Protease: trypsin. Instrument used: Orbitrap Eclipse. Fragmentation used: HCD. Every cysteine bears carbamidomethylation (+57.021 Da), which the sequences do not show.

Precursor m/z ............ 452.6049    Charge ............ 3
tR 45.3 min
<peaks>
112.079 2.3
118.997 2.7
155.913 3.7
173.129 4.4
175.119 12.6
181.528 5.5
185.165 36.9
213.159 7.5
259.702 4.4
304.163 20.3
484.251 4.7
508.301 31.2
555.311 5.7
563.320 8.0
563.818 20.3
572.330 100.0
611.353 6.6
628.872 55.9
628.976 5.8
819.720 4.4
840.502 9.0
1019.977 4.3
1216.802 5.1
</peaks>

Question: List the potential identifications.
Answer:
  VLQSLLRLEER, probability 0.99

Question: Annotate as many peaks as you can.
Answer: 175.119 y1, 185.165 a2, 213.159 b2, 304.163 y2, 508.301 y8 2+, 563.320 y9-H2O 2+, 563.818 y9-NH3 2+, 572.330 y9 2+, 628.872 y10 2+